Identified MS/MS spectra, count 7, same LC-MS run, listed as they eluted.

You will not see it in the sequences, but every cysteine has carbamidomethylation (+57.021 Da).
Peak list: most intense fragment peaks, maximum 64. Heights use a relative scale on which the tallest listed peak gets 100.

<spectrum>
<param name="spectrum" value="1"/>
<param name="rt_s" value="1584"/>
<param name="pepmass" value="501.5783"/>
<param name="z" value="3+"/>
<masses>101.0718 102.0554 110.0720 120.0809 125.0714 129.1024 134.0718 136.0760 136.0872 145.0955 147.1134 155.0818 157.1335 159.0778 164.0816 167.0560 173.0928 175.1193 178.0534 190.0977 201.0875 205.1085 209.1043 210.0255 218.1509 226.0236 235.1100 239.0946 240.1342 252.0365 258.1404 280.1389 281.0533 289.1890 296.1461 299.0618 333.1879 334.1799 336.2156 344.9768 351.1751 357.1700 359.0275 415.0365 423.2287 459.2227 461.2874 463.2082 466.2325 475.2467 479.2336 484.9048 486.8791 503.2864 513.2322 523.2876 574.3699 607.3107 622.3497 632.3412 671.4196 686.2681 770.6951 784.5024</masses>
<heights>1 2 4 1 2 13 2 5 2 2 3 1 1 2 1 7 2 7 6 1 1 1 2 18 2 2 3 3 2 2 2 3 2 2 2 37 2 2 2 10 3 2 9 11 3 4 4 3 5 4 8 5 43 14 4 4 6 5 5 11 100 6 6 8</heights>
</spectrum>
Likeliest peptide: AHAAQDSAEVAYAAK
ID confidence: good
Identified fragments: 101.07: immonium Q, 102.06: immonium E, 110.07: immonium H, 129.10: y_1-H2O, 136.08: immonium Y, 145.10: y_3²⁺, 147.11: y_1, 209.10: b_2, 218.15: y_2, 280.14: b_3, 289.19: y_3, 351.18: b_4, 479.23: b_5, 523.29: y_5, 622.35: y_6

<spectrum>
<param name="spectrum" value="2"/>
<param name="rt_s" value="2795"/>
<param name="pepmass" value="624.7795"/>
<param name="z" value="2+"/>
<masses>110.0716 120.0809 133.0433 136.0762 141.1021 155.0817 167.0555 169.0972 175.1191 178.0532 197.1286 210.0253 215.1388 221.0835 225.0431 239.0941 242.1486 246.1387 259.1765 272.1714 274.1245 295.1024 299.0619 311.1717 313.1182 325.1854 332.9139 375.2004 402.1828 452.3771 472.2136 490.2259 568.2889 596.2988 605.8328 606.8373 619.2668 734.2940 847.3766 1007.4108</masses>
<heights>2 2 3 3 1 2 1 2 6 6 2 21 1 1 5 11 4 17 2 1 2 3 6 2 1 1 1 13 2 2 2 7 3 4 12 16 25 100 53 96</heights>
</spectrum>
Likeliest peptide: AGLCIDEDEAR
ID confidence: firm
Identified fragments: 133.04: immonium C(cam), 175.12: y_1, 242.15: b_3, 274.12: internal LC, 375.20: y_3, 402.18: b_4, 472.21: y_4-H2O, 490.23: y_4, 619.27: y_5, 734.29: y_6, 847.38: y_7, 1007.41: y_8

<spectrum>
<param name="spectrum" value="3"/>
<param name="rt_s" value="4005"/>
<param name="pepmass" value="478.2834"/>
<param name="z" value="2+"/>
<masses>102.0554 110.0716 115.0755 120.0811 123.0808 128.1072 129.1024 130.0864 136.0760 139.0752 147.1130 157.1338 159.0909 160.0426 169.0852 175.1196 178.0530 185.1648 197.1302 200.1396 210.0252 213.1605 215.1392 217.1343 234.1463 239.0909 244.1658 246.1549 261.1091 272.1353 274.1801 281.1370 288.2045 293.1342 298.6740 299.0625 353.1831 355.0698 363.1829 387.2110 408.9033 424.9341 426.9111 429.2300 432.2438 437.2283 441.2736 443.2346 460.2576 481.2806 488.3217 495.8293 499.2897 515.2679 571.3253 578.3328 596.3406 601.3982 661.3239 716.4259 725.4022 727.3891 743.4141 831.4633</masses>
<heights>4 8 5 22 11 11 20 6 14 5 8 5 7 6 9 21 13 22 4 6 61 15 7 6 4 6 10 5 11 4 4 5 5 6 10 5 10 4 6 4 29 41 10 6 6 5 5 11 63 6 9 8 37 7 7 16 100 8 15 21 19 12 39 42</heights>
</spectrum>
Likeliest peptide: LVFPPGTPK
ID confidence: firm
Identified fragments: 120.08: immonium F, 129.10: y_1-H2O, 130.09: y_1-NH3, 147.11: y_1, 185.16: a_2, 213.16: b_2, 244.17: y_2, 298.67: y_6²⁺, 353.18: internal PPGT, 481.28: y_5-H2O, 499.29: y_5, 578.33: y_6-H2O, 596.34: y_6, 725.40: y_7-H2O, 743.41: y_7

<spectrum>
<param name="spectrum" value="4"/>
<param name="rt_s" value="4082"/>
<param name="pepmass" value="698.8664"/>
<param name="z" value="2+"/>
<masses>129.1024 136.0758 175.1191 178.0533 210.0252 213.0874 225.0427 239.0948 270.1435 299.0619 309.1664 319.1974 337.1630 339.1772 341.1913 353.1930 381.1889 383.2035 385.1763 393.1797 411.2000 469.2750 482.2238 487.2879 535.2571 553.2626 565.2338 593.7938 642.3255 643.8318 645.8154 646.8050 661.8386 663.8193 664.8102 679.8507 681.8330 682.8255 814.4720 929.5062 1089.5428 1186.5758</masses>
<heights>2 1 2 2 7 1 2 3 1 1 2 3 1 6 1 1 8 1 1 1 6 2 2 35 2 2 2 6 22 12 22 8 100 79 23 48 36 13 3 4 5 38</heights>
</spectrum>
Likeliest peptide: IPPCDEQVVALR
ID confidence: firm
Identified fragments: 175.12: y_1, 565.23: b_5-H2O, 593.79: y_10²⁺, 642.33: y_11²⁺, 814.47: y_7, 929.51: y_8, 1089.54: y_9, 1186.58: y_10

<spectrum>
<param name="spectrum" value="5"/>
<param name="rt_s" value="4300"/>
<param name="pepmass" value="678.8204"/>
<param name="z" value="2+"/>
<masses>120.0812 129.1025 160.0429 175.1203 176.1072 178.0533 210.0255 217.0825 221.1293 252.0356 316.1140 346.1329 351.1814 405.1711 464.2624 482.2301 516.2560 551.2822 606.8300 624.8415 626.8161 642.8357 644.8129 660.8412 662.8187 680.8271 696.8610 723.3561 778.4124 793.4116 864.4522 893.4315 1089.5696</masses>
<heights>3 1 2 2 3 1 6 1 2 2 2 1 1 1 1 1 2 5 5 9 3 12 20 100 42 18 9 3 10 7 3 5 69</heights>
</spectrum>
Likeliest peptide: FTDEALEFQEK
ID confidence: good
Identified fragments: 120.08: immonium F, 129.10: y_1-H2O, 221.13: a_2, 346.13: b_3-H2O, 551.28: y_4, 793.41: y_6, 864.45: y_7

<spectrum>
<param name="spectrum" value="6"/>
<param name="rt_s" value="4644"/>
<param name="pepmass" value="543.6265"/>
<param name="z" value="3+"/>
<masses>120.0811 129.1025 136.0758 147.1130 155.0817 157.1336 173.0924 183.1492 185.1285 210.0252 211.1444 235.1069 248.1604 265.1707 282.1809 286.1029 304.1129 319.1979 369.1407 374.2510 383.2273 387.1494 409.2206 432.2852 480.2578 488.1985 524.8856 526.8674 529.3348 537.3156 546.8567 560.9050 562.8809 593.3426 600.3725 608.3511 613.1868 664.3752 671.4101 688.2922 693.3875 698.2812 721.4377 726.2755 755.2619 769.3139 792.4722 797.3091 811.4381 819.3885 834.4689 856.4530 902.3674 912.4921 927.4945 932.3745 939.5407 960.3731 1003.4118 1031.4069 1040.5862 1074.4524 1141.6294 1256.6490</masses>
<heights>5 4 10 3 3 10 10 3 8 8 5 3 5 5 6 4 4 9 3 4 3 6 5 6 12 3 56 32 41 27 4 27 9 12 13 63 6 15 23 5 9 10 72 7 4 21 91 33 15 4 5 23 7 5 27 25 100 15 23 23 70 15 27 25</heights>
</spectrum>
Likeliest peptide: LATSDTTFALAYARK
ID confidence: firm
Identified fragments: 120.08: immonium F, 129.10: y_1-H2O, 136.08: immonium Y, 147.11: y_1, 155.08: internal AT-H2O, 157.13: a_2, 173.09: internal AT, 185.13: b_2, 235.11: internal AY, 286.10: internal TSD-H2O, 304.11: internal TSD, 374.25: y_3, 537.32: y_4, 608.35: y_5, 721.44: y_6, 792.47: y_7, 819.39: b_8-H2O, 939.54: y_8, 1040.59: y_9, 1141.63: y_10

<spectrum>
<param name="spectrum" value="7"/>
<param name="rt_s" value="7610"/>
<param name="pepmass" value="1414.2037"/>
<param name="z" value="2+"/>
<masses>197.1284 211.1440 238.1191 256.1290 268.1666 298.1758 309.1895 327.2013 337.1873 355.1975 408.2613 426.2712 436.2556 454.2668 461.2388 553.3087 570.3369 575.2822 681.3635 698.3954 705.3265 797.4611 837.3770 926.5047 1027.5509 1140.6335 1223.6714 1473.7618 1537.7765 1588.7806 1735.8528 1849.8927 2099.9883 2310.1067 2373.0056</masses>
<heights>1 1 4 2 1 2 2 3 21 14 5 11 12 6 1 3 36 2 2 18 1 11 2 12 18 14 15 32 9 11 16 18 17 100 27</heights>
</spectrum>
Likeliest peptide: VPASVPISYNFDSYM(+15.99)LTEVQPGQLR
ID confidence: good
Identified fragments: 197.13: b_2, 238.12: internal PAS-H2O, 256.13: internal PAS, 268.17: b_3, 298.18: internal PIS, 327.20: a_4, 337.19: b_4-H2O, 355.20: b_4, 426.27: a_5, 436.26: b_5-H2O, 454.27: b_5, 461.24: internal PISY, 553.31: y_5-NH3, 570.34: y_5, 575.28: internal PISYN, 681.36: y_6-NH3, 698.40: y_6, 797.46: y_7, 926.50: y_8, 1027.55: y_9, 1140.63: y_10, 1223.67: y_11-CH4SO, 1473.76: y_13-CH4SO, 1537.78: y_13

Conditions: The sample originates from Chlamydomonas reinhardtii. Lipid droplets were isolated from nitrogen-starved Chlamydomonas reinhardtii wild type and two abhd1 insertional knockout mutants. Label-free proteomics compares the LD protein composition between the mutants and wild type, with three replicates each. The sample: material: isolated lipid droplets; treatment: nitrogen starvation; genotype: wild type. The peptides come from proteins digested with trypsin. Acquisition was done on Q Exactive HF.